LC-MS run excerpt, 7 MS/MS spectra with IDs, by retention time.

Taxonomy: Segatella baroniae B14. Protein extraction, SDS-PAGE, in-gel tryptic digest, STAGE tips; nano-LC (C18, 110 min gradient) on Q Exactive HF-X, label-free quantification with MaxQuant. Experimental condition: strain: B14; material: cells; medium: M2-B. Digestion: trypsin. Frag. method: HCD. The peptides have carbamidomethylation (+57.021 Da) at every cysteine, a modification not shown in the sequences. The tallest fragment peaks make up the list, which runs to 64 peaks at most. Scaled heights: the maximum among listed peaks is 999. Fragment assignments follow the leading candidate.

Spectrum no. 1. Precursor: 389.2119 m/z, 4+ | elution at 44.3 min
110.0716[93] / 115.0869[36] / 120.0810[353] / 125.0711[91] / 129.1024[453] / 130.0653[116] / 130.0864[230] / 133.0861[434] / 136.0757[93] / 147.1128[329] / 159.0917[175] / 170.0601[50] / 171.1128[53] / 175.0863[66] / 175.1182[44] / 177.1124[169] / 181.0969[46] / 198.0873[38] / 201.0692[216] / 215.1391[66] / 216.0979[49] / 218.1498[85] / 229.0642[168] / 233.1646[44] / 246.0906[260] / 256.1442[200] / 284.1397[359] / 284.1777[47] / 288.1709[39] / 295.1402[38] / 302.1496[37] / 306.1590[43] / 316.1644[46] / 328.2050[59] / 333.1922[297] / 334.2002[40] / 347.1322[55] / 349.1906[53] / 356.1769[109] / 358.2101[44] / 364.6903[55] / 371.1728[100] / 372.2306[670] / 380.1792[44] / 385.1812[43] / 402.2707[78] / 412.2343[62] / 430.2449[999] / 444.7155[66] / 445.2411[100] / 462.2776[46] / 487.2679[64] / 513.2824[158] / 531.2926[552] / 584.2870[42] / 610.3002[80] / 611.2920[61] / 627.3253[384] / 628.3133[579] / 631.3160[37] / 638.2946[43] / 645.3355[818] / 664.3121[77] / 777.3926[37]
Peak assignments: y1 +K = 147.1128 | y2 +A = 218.1498 | y3 +M = 349.1906 | y4 +L = 462.2776 | b4 = 513.2824 | y1-18 = 129.1024 | y1-17 = 130.0864 | H immonium = 110.0716 | W immonium = 159.0917
Putative peptide: TKPWGTNHAVLMAK (very likely)

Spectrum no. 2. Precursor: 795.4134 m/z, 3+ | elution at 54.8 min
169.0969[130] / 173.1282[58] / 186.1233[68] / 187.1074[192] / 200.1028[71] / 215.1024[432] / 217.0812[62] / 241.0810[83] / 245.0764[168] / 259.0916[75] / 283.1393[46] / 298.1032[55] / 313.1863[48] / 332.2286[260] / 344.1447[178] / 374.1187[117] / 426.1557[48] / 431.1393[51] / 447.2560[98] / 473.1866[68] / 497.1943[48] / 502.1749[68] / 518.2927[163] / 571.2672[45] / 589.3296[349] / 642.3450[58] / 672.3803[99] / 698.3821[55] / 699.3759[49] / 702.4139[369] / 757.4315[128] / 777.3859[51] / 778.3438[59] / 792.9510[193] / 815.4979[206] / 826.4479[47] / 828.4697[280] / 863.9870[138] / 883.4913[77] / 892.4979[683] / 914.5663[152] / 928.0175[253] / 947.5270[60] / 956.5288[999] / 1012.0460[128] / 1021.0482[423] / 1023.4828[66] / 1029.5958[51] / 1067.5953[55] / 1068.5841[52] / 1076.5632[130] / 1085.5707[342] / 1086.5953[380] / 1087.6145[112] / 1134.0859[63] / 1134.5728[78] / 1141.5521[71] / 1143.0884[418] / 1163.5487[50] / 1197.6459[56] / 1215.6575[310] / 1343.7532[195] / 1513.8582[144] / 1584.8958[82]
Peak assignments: y3 +GKK = 332.2286 | y4 +D = 447.2560 | y5 +A = 518.2927 | y6 +A = 589.3296 | y7 +I = 702.4139 | y8 +I = 815.4979 | y9 +V = 914.5663 | y10 +D = 1029.5958 | y12 +EG = 1215.6575 | y13 +K = 1343.7532 | y13^2+ = 672.3803 | y15 +GL = 1513.8582 | y15^2+ = 757.4315 | y16 +A = 1584.8958 | y16^2+ = 792.9510 | y17^2+ +A = 828.4697 | y18^2+ +A = 863.9870 | y19^2+ +G = 892.4979 | y20^2+ +A = 928.0175 | y21^2+ +G = 956.5288 | y22^2+ +E = 1021.0482 | y23^2+ +E = 1085.5707 | y24^2+ +D = 1143.0884 | b2 +VD = 215.1024 | b3 +E = 344.1447 | b4 +E = 473.1866 | y12-18 = 1197.6459 | y19-18^2+ = 883.4913 | y21-18^2+ = 947.5270 | y22-18^2+ = 1012.0460 | y23-18^2+ = 1076.5632 | y24-18^2+ = 1134.0859 | y24-17^2+ = 1134.5728 | b12-18 = 1023.4828 | a2 = 187.1074 | GK internal = 186.1233 | AGA internal = 200.1028 | DE-28 internal = 217.0812 | EE-18 internal = 241.0810 | DE internal = 245.0764 | EE internal = 259.0916 | AAGL internal = 313.1863 | DEE internal = 374.1187 | DEEG internal = 431.1393
Putative peptide: VDEEGAGAAAGLKEGDVIIAADGKK (near certain)

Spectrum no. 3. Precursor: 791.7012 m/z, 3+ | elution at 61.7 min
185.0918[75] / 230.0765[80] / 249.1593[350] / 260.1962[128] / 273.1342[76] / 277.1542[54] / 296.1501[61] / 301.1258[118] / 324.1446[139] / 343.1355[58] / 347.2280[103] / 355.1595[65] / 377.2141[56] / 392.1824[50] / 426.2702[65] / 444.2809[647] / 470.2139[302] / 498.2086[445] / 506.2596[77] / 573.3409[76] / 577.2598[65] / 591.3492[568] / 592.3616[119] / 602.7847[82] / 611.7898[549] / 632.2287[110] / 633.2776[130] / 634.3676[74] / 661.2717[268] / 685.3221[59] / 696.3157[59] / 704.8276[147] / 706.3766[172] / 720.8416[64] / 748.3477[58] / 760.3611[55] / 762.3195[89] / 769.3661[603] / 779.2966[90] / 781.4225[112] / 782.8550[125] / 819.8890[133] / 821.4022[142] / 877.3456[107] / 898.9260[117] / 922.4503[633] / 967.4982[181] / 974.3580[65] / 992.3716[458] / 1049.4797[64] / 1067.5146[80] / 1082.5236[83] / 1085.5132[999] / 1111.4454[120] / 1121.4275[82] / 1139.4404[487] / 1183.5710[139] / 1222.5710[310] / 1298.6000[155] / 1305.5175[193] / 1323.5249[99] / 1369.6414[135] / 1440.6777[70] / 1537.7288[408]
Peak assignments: y3 +TTR = 377.2141 | y4 +E = 506.2596 | y6 +FK = 781.4225 | y7 +W = 967.4982 | y8 +D = 1082.5236 | y9 +T = 1183.5710 | y10 +D = 1298.6000 | y11 +A = 1369.6414 | y11^2+ = 685.3221 | y12 +A = 1440.6777 | y12^2+ = 720.8416 | y13 +P = 1537.7288 | y13^2+ = 769.3661 | y14^2+ +T = 819.8890 | y16^2+ +GT = 898.9260 | b2 +YI = 277.1542 | b3 +D = 392.1824 | b5 +NA = 577.2598 | b19^2+ = 1049.4797 | y13-18^2+ = 760.3611 | a2 = 249.1593 | PAAD internal = 355.1595
Putative peptide: YIDNAGTTPAADTDWFKETTR (near certain)
Probable second peptide in the scan: SSWHYTDDFPSIK (2+, m/z 791.86): y2 = 260.1962 | y3 = 347.2280 | y4 = 444.2809 | b4 = 498.2086 | y5 = 591.3492 | b5 = 661.2717 | y6 = 706.3766 | b6 = 762.3195 | y7 = 821.4022 | b7 = 877.3456 | y8 = 922.4503 | b8 = 992.3716 | y9 = 1085.5132 | b9 = 1139.4404 | y10 = 1222.5710 | b11 = 1323.5249

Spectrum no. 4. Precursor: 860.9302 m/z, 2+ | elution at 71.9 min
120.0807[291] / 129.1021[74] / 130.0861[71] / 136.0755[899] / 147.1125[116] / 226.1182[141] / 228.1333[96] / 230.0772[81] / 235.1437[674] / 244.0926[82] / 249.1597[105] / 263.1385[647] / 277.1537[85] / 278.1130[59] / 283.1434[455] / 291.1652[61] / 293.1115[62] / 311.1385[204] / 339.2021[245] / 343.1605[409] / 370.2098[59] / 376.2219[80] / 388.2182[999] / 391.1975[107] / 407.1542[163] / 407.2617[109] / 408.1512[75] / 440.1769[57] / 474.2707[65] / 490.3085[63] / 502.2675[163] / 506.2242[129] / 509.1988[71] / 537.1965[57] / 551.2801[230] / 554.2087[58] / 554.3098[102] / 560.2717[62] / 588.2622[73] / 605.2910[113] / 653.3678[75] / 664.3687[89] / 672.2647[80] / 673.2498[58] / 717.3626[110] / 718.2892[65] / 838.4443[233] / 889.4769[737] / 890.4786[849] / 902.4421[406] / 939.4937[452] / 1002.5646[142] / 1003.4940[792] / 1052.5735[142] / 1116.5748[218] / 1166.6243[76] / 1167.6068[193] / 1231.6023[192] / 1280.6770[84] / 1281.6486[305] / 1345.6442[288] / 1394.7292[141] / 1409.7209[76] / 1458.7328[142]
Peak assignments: y1 +K = 147.1125 | y3 +FI = 407.2617 | y5 +YM[Oxidation] = 717.3626 | y7 +GQ = 902.4421 | y8 +T = 1003.4940 | y9 +I = 1116.5748 | y10 +D = 1231.6023 | y11 +N = 1345.6442 | y12 +L = 1458.7328 | b2 +VY = 263.1385 | b3 +L = 376.2219 | b5 +ND = 605.2910 | y1-18 = 129.1021 | y1-17 = 130.0861 | y5-64 = 653.3678 | y7-64 = 838.4443 | y8-64 = 939.4937 | y9-64 = 1052.5735 | y10-64 = 1167.6068 | y11-64 = 1281.6486 | y12-64 = 1394.7292 | b5-17 = 588.2622 | a2 = 235.1437 | LND internal = 343.1605 | YLN internal = 391.1975 | YLND internal = 506.2242 | F immonium = 120.0807 | Y immonium = 136.0755
Putative peptide: VYLNDITGQYM[Oxidation]FIK (near certain)
Probable second peptide in the scan: FYENYLPQLYPGSK (2+, m/z 859.92): y3 = 291.1652 | b2 = 311.1385 | y4 = 388.2182 | y5 = 551.2801 | y6 = 664.3687 | y8 = 889.4769 | y9 = 1002.5646

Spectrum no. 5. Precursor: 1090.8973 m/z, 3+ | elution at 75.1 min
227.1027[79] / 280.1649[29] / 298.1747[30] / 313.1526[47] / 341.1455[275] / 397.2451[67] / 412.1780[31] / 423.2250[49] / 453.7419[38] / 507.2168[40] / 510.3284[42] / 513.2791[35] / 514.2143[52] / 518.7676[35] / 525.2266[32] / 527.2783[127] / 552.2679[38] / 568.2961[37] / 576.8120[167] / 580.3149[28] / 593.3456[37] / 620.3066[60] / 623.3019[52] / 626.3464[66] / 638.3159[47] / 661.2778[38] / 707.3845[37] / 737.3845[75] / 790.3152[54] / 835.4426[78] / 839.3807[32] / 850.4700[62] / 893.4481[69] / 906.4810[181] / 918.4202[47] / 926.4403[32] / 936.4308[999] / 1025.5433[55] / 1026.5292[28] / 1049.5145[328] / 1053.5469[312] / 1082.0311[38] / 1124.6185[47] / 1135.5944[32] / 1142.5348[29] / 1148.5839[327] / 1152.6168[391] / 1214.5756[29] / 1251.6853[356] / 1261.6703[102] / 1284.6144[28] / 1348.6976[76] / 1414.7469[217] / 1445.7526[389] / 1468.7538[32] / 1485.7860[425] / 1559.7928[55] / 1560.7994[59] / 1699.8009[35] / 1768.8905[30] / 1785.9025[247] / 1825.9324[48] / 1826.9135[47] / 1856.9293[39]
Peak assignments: y3 +FEK = 423.2250 | y4 +E = 552.2679 | y5 +A = 623.3019 | y7 +SE = 839.3807 | y8 +P = 936.4308 | y9 +I = 1049.5145 | y10 +V = 1148.5839 | y11 +I = 1261.6703 | y12 +S = 1348.6976 | y13 +P = 1445.7526 | y14 +N = 1559.7928 | y16 +PE = 1785.9025 | y16^2+ = 893.4481 | y17 +A = 1856.9293 | b5 = 593.3456 | b6 +N = 707.3845 | b7 +Q = 835.4426 | b8 +A = 906.4810 | b8^2+ = 453.7419 | b9 +F = 1053.5469 | b9^2+ = 527.2783 | b10 +V = 1152.6168 | b10^2+ = 576.8120 | b11 +V = 1251.6853 | b11^2+ = 626.3464 | b12 +Y = 1414.7469 | b13 +A = 1485.7860 | b16 +PEN = 1825.9324 | y8-18 = 918.4202 | b9-17^2+ = 518.7676 | b10-17 = 1135.5944 | b10-17^2+ = 568.2961 | b13-17 = 1468.7538 | a10 = 1124.6185 | PE internal = 227.1027 | PSI-18 internal = 280.1649 | PSI internal = 298.1747 | PEN internal = 341.1455 | PSIV internal = 397.2451 | PSIVI internal = 510.3284 | PSEAE internal = 514.2143 | PENPS internal = 525.2266 | PENPSI internal = 638.3159 | y14 M+1 = 1560.7994
Putative peptide: LITHQNQAFVVYAPENPSIVIPSEAEFEK (near certain)

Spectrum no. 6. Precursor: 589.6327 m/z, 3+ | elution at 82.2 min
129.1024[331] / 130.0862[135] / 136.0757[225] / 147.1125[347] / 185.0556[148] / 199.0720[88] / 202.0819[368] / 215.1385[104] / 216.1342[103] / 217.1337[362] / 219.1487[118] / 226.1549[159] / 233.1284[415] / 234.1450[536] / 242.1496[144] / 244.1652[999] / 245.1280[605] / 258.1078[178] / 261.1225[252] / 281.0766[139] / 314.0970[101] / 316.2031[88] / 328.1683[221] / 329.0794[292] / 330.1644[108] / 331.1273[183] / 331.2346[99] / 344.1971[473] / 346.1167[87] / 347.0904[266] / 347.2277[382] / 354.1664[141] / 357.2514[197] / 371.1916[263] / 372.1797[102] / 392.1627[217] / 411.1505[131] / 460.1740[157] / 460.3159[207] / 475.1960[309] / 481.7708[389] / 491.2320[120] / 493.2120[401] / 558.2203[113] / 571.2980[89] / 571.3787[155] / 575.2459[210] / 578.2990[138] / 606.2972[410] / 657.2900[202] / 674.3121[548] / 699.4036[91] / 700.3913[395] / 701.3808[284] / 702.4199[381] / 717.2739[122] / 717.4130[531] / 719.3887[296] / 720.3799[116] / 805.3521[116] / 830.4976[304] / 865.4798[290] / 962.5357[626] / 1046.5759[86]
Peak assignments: y1 +K = 147.1125 | y2 +P = 244.1652 | y3 +I = 357.2514 | y5 +TI = 571.3787 | y6 +M = 702.4199 | y7 +Y = 865.4798 | y8 +P = 962.5357 | y8^2+ = 481.7708 | b2 +SN = 202.0819 | b3 +E = 331.1273 | b5 +PF = 575.2459 | b6 +V = 674.3121 | b7 +M = 805.3521 | y1-18 = 129.1024 | y1-17 = 130.0862 | y2-18 = 226.1549 | b2-17 = 185.0556 | b3-17 = 314.0970 | b4-17 = 411.1505 | b5-17 = 558.2203 | b6-17 = 657.2900 | VMP internal = 328.1683 | PFV internal = 344.1971 | MPY internal = 392.1627 | VMPY internal = 491.2320 | PYMT internal = 493.2120 | PYMTI internal = 606.2972 | Y immonium = 136.0757
Putative peptide: SNEPFVMPYMTIIPK (near certain)

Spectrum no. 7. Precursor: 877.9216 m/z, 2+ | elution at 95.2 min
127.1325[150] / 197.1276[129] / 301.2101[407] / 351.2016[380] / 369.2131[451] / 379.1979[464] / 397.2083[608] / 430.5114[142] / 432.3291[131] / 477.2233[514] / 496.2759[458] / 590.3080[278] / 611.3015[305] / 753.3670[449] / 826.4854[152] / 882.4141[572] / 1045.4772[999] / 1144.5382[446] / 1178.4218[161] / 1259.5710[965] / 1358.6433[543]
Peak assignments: y4 = 477.2233 | y5 +I = 590.3080 | y6 +Y = 753.3670 | y7 +E = 882.4141 | y8 +Y = 1045.4772 | y9 +V = 1144.5382 | y10 +D = 1259.5710 | y11 +V = 1358.6433 | b4 = 397.2083 | b5 +V = 496.2759 | b6 +D = 611.3015 | b4-18 = 379.1979 | a4 = 369.2131
Putative peptide: [Gln->pyro-Glu]-QVSVVDVYEYIMNGR (near certain)